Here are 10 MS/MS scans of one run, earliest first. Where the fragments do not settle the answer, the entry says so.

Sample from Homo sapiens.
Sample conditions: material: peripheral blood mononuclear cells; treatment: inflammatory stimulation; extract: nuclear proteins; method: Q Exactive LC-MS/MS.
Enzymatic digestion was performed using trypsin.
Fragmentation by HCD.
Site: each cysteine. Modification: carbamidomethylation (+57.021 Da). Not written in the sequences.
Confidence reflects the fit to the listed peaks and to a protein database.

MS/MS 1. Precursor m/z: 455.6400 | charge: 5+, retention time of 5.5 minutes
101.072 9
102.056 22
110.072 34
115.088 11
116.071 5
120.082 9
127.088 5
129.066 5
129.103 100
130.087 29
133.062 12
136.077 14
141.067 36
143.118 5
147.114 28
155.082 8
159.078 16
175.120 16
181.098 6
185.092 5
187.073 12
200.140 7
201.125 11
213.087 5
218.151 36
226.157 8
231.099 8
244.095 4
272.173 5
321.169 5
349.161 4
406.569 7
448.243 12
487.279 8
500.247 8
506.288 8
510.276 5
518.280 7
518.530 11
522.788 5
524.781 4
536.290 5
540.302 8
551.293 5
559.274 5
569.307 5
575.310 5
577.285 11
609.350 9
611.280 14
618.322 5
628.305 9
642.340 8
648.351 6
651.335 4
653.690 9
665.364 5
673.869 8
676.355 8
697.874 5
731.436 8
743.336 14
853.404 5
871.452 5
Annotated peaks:
mz,ion
147.114,y1 +K
218.151,y2 +A
448.243,y4 +TE
577.285,y5 +E
676.355,y6 +V
609.350,y10^2
406.569,y10^3
673.869,y11^2 +E
487.279,y12^3 +L
653.690,y16^3
187.073,b2 +AD
129.103,y1-H2O
130.087,y1-NH3
200.140,y2-H2O
201.125,y2-NH3
559.274,y5-H2O
665.364,y11-NH3^2
159.078,a2
500.247,DRLD internal
101.072,Imm-Q
102.056,Imm-E
ID: ADQDRLDLEERKKVETEAK as its M+1 isotope
How sure: very likely, 90%

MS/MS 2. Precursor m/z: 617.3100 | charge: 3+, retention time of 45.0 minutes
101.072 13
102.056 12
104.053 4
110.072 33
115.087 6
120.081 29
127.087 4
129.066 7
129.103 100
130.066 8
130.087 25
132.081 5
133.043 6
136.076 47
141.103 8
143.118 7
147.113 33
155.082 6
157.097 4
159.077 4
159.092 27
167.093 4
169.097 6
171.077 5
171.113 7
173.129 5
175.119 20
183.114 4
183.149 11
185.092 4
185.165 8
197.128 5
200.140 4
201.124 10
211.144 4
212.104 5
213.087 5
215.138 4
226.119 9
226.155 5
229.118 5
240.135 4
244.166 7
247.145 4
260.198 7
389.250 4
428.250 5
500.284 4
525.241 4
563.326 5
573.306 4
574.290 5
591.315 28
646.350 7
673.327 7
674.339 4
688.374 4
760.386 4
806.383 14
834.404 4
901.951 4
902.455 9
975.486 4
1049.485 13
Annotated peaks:
mz,ion
147.113,y1 +K
389.250,y3 +NK
646.350,y5 +EQ
806.383,y6 +C
1049.485,y8 +GW
525.241,y8^2
200.140,b2 +KA
428.250,b4 +DL
591.315,b5 +Y
688.374,b6 +P
129.103,y1-H2O
130.087,y1-NH3
500.284,y4-NH3
183.114,b2-NH3
573.306,b5-H2O
574.290,b5-NH3
101.072,Imm-Q
102.056,Imm-E
133.043,Imm-C(cam)
136.076,Imm-Y
159.092,Imm-W
ID: KADLYPIGWCEQNKK
How sure: very likely, 90%

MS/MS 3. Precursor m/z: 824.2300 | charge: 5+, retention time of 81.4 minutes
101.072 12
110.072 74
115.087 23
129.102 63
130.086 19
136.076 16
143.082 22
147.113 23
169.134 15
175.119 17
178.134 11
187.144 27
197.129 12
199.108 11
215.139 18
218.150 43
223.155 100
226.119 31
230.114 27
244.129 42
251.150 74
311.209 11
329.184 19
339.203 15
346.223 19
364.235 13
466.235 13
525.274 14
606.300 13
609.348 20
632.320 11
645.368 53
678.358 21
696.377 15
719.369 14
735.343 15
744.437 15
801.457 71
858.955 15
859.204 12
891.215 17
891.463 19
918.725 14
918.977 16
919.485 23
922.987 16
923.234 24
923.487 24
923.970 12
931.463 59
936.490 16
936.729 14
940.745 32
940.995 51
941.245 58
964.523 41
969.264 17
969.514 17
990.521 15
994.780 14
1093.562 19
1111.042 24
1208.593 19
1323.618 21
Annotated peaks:
mz,ion
147.113,y1 +K
218.150,y2 +A
609.348,y10^2
696.377,y17^3
143.082,b2 +AA
244.129,b3 +T
922.987,b16^2
129.102,y1-H2O
130.086,y1-NH3
329.184,y3-H2O
226.119,b3-H2O
339.203,b4-H2O
115.087,a2
101.072,Imm-Q
923.487,b16^2+i
ID: AATLAQELEKFN(deam)RDQKADQDRLDLEERKKVETEAK
How sure: long shot, 20%
Next best: AATLAQ(deam)ELEKFNRDQKADQDRLDLEERKKVETEAK (long shot, 10%); AATLAQELEKFNRDQ(deam)KADQDRLDLEERKKVETEAK (long shot, 10%); AATLAQELEKFNRDQKADQ(deam)DRLDLEERKKVETEAK (long shot, 10%); other (toss-up, 50%)

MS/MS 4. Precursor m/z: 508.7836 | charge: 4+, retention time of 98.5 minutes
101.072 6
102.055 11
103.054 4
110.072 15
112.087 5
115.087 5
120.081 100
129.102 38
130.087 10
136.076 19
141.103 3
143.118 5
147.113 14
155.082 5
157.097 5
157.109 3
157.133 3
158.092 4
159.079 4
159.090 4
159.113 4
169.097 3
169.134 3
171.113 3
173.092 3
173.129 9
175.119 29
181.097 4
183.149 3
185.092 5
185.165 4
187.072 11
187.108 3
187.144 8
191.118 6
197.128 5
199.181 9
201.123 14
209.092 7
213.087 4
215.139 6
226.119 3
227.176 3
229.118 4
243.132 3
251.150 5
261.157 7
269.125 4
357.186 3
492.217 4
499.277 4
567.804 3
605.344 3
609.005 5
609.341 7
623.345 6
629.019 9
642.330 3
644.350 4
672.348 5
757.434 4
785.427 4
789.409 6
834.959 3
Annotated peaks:
mz,ion
175.119,y1 +R
567.804,y8^2
605.344,y14^3
629.019,y15^3 +A
672.348,b6
785.427,b7 +L
157.109,y1-H2O
158.092,y1-NH3
191.118,a2
644.350,a6
757.434,a7
357.186,AER internal
102.055,Imm-E
112.087,Imm-R-NH3
120.081,Imm-F
ID: FAERPALLELERFERR
How sure: very likely, 90%

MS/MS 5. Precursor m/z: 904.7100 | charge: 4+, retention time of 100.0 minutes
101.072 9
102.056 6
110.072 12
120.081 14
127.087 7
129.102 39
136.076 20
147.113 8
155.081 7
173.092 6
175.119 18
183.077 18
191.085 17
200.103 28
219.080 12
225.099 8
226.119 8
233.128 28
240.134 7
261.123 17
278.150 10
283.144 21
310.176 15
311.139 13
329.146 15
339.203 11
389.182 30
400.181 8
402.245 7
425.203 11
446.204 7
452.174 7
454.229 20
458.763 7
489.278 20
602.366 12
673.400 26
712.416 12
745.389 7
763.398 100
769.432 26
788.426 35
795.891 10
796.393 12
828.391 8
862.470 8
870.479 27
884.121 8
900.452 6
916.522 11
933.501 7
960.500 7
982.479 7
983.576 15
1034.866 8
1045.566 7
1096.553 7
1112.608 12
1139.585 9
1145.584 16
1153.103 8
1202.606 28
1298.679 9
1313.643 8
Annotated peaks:
mz,ion
175.119,y1 +R
402.245,y4 +GAV
489.278,y5 +S
602.366,y6 +L
673.400,y7 +A
788.426,y8 +D
916.522,y9 +K
458.763,y9^2
1045.566,y10 +E
1153.103,y22^2
1034.866,y29^3
200.103,b2 +AQ
329.146,b3 +E
400.181,b4 +A
900.452,b25^3
183.077,b2-NH3
311.139,b3-H2O
101.072,Imm-Q
102.056,Imm-E
110.072,Imm-H
ID: AQEALSHTEQSKSELSSRLDTLSAEKDALSGAVR as its M+1 isotope
How sure: toss-up, 60%
Next best: AQEALSHTEQ(deam)SKSELSSRLDTLSAEKDALSGAVR (long shot, 30%)
Further peaks fit a co-eluting peptide: M(ox)APYQGPDAVPGALDYK [z=2] - y1 147.113, b2 219.080, y2 310.176, y3 425.203, y7 763.398, y8 862.470, y9 933.501, y11 1145.584, y12 1202.606

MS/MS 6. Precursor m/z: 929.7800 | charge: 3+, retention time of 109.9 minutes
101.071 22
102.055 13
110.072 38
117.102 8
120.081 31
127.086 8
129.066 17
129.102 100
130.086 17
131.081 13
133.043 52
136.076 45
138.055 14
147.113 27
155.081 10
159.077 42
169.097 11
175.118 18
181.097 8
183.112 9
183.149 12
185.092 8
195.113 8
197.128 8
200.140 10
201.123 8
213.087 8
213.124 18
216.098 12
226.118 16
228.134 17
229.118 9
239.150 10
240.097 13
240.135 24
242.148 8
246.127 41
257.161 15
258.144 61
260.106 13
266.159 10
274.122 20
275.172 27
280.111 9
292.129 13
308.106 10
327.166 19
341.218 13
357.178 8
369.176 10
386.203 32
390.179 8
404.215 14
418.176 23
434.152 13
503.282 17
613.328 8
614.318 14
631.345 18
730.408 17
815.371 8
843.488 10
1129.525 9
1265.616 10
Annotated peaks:
mz,ion
147.113,y1 +K
275.172,y2 +Q
404.215,y3 +E
503.282,y4 +V
631.345,y5 +Q
730.408,y6 +V
843.488,y7 +L
159.077,b2 +TG
258.144,b3 +V
418.176,b4 +C
129.102,y1-H2O
130.086,y1-NH3
257.161,y2-H2O
386.203,y3-H2O
613.328,y5-H2O
614.318,y5-NH3
240.135,b3-H2O
131.081,a2
390.179,a4
200.140,VQ-CO internal
201.123,VE-CO internal
228.134,VQ internal
229.118,VE internal
242.148,QL internal
246.127,CI-CO internal
260.106,VC internal
266.159,HK internal
274.122,CI internal
280.111,CF-CO internal
292.129,YQ internal
308.106,CF internal
341.218,QLV internal
357.178,QVE internal
434.152,CIC internal
101.071,Imm-Q
102.055,Imm-E
110.072,Imm-H
120.081,Imm-F
133.043,Imm-C(cam)
136.076,Imm-Y
ID: TGVCICFYQHKEEYQLVQVEQK as its M+1 isotope
How sure: very likely, 85%
Next best: other (long shot, 15%)

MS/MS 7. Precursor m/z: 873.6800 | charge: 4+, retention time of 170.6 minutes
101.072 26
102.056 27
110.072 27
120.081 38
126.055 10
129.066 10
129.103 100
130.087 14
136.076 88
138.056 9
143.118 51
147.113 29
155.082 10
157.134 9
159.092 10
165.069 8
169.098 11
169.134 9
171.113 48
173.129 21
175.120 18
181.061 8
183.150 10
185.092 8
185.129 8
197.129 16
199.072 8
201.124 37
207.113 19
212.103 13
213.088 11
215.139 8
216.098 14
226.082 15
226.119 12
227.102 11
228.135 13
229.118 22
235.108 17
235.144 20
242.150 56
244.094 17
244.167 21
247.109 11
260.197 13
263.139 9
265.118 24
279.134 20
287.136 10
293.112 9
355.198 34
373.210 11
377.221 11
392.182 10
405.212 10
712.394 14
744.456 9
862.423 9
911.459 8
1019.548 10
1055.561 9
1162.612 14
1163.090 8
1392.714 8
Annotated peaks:
mz,ion
147.113,y1 +K
260.197,y2 +I
244.167,y4^2 +NI
744.456,y6 +KE
1392.714,y12
171.113,b2 +GL
242.150,b3 +A
405.212,b4 +Y
129.103,y1-H2O
130.087,y1-NH3
143.118,a2
377.221,a4
287.136,SQA internal
392.182,YVE internal
101.072,Imm-Q
102.056,Imm-E
136.076,Imm-Y
ID: GLAYVEYENESQASQAVMKMDGMTIKENIIK as its M+1 isotope
How sure: very likely, 90%

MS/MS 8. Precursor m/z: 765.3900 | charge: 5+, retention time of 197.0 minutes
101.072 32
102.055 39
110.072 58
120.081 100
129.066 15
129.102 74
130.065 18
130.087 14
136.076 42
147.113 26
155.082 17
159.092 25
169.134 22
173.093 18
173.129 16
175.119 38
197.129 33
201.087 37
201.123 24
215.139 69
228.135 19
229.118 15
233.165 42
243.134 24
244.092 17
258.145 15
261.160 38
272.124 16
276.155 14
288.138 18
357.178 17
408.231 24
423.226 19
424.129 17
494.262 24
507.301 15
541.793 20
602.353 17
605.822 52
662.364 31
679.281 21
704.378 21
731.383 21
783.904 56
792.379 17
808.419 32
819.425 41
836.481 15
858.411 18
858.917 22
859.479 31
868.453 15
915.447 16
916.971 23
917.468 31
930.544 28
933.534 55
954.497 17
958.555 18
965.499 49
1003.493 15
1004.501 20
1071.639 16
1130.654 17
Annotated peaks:
mz,ion
147.113,y1 +K
276.155,y2 +E
1004.501,y8
858.411,y14^2
704.378,b6
541.793,b9^2 +HLQ
605.822,b10^2 +Q
662.364,b11^2 +L
783.904,b13^2 +QD
819.425,b14^2 +A
129.102,y1-H2O
130.087,y1-NH3
258.145,y2-H2O
915.447,y7-H2O
357.178,LQD internal
101.072,Imm-Q
102.055,Imm-E
110.072,Imm-H
120.081,Imm-F
159.092,Imm-W
858.917,y14^2+i
ID: LREFASHLQQLQDALNELTEEHSKATQEWLEK as its M+1 isotope
How sure: very likely, 90%

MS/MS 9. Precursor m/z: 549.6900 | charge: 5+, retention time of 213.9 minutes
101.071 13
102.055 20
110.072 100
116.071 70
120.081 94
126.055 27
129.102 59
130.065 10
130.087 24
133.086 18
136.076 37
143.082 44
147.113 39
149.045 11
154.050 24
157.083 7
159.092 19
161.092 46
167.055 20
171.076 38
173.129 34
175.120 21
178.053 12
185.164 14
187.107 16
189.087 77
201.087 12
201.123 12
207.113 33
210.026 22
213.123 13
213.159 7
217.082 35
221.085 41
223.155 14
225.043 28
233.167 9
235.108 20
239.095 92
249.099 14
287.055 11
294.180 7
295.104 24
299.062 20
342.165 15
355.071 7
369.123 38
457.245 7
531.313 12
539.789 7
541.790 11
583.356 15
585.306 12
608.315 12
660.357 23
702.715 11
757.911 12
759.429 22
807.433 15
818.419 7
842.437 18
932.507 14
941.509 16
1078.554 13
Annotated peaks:
mz,ion
147.113,y1 +K
294.180,y2 +F
457.245,y3 +Y
585.306,y4 +Q
842.437,y6 +KE
941.509,y7 +V
1078.554,y8 +H
539.789,y8^2
608.315,y9^2 +H
757.911,y12^2 +SLV
807.433,y13^2 +V
932.507,y15^2 +HI
189.087,b2 +ST
129.102,y1-H2O
130.087,y1-NH3
171.076,b2-H2O
161.092,a2
101.071,Imm-Q
102.055,Imm-E
110.072,Imm-H
120.081,Imm-F
136.076,Imm-Y
ID: STSESFIQHIVSLVHHVKEQYFK as its M+1 isotope
How sure: very likely, 90%

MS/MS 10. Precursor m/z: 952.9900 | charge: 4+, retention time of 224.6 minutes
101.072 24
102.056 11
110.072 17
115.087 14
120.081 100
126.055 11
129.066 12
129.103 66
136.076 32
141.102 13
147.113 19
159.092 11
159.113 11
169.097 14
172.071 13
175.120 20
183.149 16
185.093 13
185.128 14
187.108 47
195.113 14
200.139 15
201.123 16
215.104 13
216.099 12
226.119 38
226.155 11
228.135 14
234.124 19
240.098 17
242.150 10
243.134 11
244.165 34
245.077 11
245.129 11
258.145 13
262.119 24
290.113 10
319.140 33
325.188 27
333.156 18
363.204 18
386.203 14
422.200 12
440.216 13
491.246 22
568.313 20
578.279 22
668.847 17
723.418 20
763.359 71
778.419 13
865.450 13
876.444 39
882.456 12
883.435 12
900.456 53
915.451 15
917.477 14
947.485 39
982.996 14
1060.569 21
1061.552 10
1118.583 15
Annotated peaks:
mz,ion
147.113,y1 +K
491.246,y4 +SQE
578.279,y5 +S
763.359,y7 +GQ
876.444,y8 +L
947.485,y9 +A
1060.569,y10 +L
262.119,b2 +NF
333.156,b3 +A
900.456,b9
1118.583,b22^2
129.103,y1-H2O
258.145,y2-H2O
386.203,y3-H2O
882.456,b9-H2O
883.435,b9-NH3
234.124,a2
242.150,ALG internal
325.188,PLN internal
363.204,APPP internal
440.216,PSPSA internal
101.072,Imm-Q
102.056,Imm-E
120.081,Imm-F
ID: NFAKPSPSAPPPASSLQSPLNFLAEQ(deam)ALALGQSSQEK
How sure: long shot, 35%
Next best: NFAKPSPSAPPPASSLQSPLN(deam)FLAEQALALGQSSQEK (long shot, 25%); NFAKPSPSAPPPASSLQSPLNFLAEQALALGQSSQEK as its M+1 isotope (long shot, 15%); NFAKPSPSAPPPASSLQ(deam)SPLNFLAEQALALGQSSQEK (long shot, 10%)